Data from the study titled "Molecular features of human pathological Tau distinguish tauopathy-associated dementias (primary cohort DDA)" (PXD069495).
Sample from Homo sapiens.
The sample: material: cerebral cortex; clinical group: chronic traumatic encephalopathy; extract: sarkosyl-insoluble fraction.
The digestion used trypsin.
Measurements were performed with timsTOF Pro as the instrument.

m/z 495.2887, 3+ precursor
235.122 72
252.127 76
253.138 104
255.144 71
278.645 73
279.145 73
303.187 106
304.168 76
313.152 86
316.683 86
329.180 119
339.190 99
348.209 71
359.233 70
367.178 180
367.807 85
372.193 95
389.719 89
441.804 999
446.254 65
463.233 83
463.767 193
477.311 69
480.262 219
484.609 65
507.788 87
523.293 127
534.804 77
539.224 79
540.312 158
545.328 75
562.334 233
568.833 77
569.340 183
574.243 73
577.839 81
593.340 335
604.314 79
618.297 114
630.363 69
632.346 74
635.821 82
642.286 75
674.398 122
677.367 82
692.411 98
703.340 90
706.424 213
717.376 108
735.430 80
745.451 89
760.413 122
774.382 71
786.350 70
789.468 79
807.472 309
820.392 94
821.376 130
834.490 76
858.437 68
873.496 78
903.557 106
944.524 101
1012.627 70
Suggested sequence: SNKPIHTIILNPH, very strong, 99%
Matched intensity: 39%; Backbone bonds with an ion: 7 of 12; Protein match: Calcium/calmodulin-dependent protein kinase type II subunit delta (CAMK2D, Q13557)
Peak assignments:
- y5, 593.340
- y7, 807.472
- int. PIHTI, 562.334
- y4, 480.262
- y6, 706.424
- y8-H2O++, 463.767
- y3, 367.178
- b5, 540.312
- b5-NH3, 523.293
- b7-H2O, 760.413
- y8, 944.524
- b6++, 339.190
- b7++, 389.719
- b3-NH3, 313.152
- y4-NH3, 463.233
- b6, 677.367
- y10++, 577.839
- y7-H2O, 789.468
- b8-H2O, 873.496
- y10-H2O++, 568.833
- b8++, 446.254